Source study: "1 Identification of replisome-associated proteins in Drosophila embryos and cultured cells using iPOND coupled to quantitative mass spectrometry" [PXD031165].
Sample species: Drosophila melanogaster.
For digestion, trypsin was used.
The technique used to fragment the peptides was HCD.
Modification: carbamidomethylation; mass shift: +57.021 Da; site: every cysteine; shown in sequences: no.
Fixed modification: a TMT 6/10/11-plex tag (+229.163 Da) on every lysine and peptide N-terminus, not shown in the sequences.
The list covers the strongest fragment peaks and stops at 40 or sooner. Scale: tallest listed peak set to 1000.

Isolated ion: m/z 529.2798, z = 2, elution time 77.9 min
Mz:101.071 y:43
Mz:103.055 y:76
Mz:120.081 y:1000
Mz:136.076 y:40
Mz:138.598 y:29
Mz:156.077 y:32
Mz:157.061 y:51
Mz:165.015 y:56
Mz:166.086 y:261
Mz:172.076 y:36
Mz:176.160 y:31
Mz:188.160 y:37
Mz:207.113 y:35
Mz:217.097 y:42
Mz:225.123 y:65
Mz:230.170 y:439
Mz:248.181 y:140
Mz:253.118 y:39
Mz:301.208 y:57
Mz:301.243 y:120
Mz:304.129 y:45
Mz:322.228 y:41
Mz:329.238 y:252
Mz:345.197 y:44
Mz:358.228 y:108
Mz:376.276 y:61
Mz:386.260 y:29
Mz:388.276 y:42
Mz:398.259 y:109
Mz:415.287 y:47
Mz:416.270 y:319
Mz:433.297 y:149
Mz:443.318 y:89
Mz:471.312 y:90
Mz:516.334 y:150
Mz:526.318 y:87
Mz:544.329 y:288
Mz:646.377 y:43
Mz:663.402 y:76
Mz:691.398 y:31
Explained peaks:
166.086 y1 +F
253.118 y2 +S
329.238 b1 +V
416.270 b2 +S
544.329 b3 +Q
691.398 b4 +F
398.259 b2-H2O
526.318 b3-H2O
301.243 a1
388.276 a2
516.334 a3
663.402 a4
101.071 Imm-Q
120.081 Imm-F
230.170 whole tag
Proposed peptide: VSQFNSF
Confidence in the match: high, 99%
Modifications: only the fixed ones | Molecular formula: C46[13C]4H73N10[15N]O14 | Calculated mass: 1056.5443 Da | Intensity explained: 69% | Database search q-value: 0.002 | Species: Drosophila melanogaster | Precursor neutral mass: 1056.545 Da | Order taken from the database: none